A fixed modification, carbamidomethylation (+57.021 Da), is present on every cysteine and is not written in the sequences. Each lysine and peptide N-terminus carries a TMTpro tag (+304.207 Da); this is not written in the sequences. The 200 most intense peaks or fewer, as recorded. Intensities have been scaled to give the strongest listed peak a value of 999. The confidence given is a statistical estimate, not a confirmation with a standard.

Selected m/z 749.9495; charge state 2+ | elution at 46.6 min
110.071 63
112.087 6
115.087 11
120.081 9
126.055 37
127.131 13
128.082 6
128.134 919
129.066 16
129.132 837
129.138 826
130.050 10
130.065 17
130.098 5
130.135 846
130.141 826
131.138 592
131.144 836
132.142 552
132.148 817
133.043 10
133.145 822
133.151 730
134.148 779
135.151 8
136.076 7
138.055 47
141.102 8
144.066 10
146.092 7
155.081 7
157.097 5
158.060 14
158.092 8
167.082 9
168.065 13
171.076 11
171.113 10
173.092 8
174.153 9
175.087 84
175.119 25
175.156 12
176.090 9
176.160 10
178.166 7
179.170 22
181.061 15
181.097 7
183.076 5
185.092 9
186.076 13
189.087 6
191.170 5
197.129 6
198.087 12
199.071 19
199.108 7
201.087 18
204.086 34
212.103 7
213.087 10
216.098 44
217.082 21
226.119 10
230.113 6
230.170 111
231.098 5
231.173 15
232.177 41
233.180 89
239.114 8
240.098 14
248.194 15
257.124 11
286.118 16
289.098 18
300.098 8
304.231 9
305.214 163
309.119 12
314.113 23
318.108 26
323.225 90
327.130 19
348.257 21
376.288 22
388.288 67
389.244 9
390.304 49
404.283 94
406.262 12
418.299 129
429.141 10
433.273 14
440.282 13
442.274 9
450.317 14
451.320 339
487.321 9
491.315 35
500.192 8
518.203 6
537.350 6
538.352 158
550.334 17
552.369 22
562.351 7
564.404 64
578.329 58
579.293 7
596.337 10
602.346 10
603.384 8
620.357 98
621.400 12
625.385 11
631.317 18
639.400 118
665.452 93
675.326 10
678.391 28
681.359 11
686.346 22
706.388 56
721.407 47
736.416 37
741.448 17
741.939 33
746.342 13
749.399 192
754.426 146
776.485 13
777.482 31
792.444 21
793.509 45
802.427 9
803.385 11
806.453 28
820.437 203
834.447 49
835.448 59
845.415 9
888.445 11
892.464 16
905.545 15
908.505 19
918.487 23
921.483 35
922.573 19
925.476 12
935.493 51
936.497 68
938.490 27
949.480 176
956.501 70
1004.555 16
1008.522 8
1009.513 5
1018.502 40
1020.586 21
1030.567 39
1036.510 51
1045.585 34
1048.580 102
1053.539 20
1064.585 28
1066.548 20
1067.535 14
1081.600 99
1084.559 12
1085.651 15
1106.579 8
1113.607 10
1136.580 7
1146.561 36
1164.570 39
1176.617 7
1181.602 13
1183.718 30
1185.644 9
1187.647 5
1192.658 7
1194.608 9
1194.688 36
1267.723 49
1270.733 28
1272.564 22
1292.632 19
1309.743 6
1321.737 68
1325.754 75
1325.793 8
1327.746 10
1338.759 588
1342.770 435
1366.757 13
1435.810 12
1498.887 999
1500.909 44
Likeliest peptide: LCQQTIK (99%)
Error: +0.7 ppm
Backbone bonds with an ion: 6 of 6
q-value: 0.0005
Protein: RCC1 and BTB domain-containing protein 2 (Rcbtb2, Q6P798)
Species: Rattus norvegicus
Observed mass: 1497.884 Da
Stretches of unproven order: none
Marked peaks:
- 451.320: y1
- 564.404: y2
- 665.452: y3
- 793.509: y4
- 1081.600: y6
- 418.299: b1
- 578.329: b2
- 706.388: b3
- 834.447: b4
- 935.493: b5
- 1048.580: b6
- 776.485: y4-NH3
- 1030.567: b6-H2O
- 390.304: a1
- 550.334: a2
- 678.391: a3
- 806.453: a4
- 1020.586: a6
- 1498.887: precursor
- 133.043: Imm-C(cam)
- 305.214: tag ion
- 127.131: reporter ion
- 128.134: reporter ion
- 129.132: reporter ion
- 129.138: reporter ion
- 130.135: reporter ion
- 130.141: reporter ion
- 131.138: reporter ion
- 131.144: reporter ion
- 132.142: reporter ion
- 132.148: reporter ion
- 133.145: reporter ion
- 133.151: reporter ion
- 134.148: reporter ion
- 135.151: reporter ion

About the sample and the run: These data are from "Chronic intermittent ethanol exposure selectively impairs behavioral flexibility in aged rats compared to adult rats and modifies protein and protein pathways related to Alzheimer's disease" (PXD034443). The sample is from Rattus norvegicus. Experimental condition: material: hippocampus; time: aged (70 weeks old at start); tmt mix: ethanol gavage and water gavage rats; fraction: 12. Proteolysis was carried out with trypsin. The data come from Q Exactive HF.